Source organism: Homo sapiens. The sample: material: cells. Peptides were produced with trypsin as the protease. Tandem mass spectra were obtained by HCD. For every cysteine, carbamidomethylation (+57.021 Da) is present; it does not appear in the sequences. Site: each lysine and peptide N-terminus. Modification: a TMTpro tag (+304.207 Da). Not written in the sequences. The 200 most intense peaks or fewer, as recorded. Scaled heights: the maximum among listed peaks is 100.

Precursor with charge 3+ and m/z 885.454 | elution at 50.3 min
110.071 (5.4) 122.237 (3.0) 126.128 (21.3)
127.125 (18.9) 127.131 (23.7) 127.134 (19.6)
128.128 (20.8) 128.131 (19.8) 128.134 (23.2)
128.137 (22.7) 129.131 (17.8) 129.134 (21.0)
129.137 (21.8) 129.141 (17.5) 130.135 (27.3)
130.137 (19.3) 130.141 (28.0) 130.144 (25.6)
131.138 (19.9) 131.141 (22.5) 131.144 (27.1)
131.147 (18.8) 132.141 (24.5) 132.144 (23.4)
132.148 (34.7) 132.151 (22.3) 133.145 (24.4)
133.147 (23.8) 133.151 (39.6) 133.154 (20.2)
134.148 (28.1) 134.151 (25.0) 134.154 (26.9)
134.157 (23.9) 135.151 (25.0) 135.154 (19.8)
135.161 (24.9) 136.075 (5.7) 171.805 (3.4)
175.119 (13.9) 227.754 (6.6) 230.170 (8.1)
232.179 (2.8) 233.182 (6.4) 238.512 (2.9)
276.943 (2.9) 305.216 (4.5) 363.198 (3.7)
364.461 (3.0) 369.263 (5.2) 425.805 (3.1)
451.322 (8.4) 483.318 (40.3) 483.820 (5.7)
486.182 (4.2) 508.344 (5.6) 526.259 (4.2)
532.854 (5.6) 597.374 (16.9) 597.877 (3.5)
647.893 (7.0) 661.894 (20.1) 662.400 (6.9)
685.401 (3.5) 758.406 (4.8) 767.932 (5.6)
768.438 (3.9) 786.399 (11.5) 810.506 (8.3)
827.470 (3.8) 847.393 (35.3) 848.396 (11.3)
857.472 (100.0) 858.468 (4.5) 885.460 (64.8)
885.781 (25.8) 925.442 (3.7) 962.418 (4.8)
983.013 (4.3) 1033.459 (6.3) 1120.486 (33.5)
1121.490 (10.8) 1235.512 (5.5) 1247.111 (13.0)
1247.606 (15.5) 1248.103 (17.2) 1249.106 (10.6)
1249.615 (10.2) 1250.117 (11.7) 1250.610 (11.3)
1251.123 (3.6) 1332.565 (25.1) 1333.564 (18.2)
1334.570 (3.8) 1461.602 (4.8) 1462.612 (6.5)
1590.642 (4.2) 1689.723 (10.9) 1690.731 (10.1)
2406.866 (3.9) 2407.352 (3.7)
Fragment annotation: 175.119 -> y1 +R; 363.198 -> y3 +ST; 526.259 -> y4 +Y; 847.393 -> y7 +SSF; 962.418 -> y8 +N[Deamidated]; 1033.459 -> y9 +A; 1120.486 -> y10 +S; 1235.512 -> y11 +D; 1332.565 -> y12 +P; 1461.602 -> y13 +E; 1590.642 -> y14 +E; 1689.723 -> y15 +V; 369.263 -> b1++ +K; 425.805 -> b2++ +L; 483.318 -> b3++ +D; 532.854 -> b4++ +V; 597.374 -> b5++ +E; 661.894 -> b6++ +E; 767.932 -> b8++ +PD; 983.013 -> b13-NH3++; 486.182 -> int(PDSAN[Deamidated]); 136.075 -> Y immonium; 305.216 -> whole tag; 126.128 -> reporter; 127.125 -> reporter; 127.131 -> reporter; 127.134 -> reporter; 128.128 -> reporter; 128.131 -> reporter; 128.134 -> reporter; 128.137 -> reporter; 129.131 -> reporter; 129.134 -> reporter; 129.137 -> reporter; 129.141 -> reporter; 130.135 -> reporter; 130.137 -> reporter; 130.141 -> reporter; 130.144 -> reporter; 131.138 -> reporter; 131.141 -> reporter; 131.144 -> reporter; 131.147 -> reporter; 132.141 -> reporter; 132.144 -> reporter; 132.148 -> reporter; 132.151 -> reporter; 133.145 -> reporter; 133.147 -> reporter; 133.151 -> reporter; 133.154 -> reporter; 134.148 -> reporter; 134.151 -> reporter; 134.154 -> reporter; 134.157 -> reporter; 135.151 -> reporter; 135.154 -> reporter; 135.161 -> reporter; 483.820 -> b3++ isotope; 597.877 -> b5++ isotope; 662.400 -> b6++ isotope; 768.438 -> b8++ isotope; 848.396 -> y7 isotope; 1121.490 -> y10 isotope; 1333.564 -> y12 isotope; 1334.570 -> y12 2nd isotope; 1462.612 -> y13 isotope; 1690.731 -> y15 isotope
Possible identities:
  KLDVEEPDSAN[Deamidated]SSFYSTR, probability 99%
PTMs: deamidation on N11 | Molecular formula: C103[13C]14H182N24[15N]4O41 | Matched intensity: 75% | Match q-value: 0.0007 | Protein match: Nuclear mitotic apparatus protein 1 (NUMA1, Q14980) | Position in protein: 1822-1839 | Species: Homo sapiens | Observed mass: 2653.340 Da | Order taken from the database: S12-F14, S16-T17